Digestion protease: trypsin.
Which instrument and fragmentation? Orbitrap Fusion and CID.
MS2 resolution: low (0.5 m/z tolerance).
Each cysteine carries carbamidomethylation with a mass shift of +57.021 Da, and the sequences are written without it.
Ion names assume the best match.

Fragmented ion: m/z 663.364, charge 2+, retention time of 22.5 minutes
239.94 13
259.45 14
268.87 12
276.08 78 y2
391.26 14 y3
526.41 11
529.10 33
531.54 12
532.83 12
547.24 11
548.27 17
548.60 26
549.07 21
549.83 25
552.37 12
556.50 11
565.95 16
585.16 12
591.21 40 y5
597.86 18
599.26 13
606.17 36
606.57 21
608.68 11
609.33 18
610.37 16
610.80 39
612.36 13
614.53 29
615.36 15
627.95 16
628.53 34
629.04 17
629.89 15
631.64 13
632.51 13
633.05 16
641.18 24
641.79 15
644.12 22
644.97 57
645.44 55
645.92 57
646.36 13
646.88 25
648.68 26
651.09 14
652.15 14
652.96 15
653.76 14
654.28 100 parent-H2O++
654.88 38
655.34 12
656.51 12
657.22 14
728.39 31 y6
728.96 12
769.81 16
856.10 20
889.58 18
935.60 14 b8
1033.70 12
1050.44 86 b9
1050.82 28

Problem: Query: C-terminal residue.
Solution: Arginine (R)

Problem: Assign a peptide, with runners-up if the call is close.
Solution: VLQEKHSIDTR 0.95

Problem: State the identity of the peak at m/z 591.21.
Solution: Ion: y5. m/z: 591.21. Corresponds to the last 5 residues (SIDTR), charge 1+.

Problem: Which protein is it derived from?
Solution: Heterogeneous nuclear ribonucleoprotein 1 (RNP1, Q8W034), residues 63 to 73.